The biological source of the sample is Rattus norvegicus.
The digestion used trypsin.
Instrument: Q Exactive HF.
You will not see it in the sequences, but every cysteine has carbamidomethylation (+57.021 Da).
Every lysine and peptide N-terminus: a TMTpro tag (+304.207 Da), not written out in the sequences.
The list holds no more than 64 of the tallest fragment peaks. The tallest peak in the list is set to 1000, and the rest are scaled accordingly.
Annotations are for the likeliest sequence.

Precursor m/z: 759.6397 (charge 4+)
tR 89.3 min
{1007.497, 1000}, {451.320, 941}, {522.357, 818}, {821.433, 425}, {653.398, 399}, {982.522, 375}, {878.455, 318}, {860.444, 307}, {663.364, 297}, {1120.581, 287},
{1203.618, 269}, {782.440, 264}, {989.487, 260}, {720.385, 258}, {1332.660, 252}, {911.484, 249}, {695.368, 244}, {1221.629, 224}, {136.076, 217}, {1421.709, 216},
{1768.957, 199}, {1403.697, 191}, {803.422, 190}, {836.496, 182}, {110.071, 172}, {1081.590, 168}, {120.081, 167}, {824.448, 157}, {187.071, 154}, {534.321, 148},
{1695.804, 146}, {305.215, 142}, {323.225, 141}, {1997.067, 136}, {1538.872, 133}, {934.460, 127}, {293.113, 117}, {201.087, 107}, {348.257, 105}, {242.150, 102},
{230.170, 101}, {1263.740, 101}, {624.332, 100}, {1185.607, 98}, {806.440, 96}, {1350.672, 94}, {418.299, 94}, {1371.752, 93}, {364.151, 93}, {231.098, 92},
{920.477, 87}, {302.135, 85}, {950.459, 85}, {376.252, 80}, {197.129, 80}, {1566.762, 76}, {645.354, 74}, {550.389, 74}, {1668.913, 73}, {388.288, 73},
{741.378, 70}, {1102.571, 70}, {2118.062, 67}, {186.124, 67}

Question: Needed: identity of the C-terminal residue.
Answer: Lysine [K].

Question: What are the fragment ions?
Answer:
451.320,y1
522.357,y2
653.398,y3
782.440,y4
911.484,y5
982.522,y6
1081.590,y7
376.252,b1
534.321,b3
663.364,b4
720.385,b5
821.433,b6
878.455,b7
1007.497,b8
1120.581,b9
1221.629,b10
1350.672,b11
1421.709,b12
645.354,b4-18
803.422,b6-18
860.444,b7-18
989.487,b8-18
1102.571,b9-18
1203.618,b10-18
1332.660,b11-18
1403.697,b12-18
1566.762,b13-18
1695.804,b14-18
348.257,a1
187.071,internal-EG
201.087,internal-EA
231.098,internal-TE
242.150,internal-LQ
293.113,internal-YE
302.135,internal-TEA
364.151,internal-EAY
136.076,immonium Y
305.215,cleaved tag

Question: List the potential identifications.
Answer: AGTEGTGELTEAYELQVAEEMAK
Confidence in the match: 99%
Competing matches: none found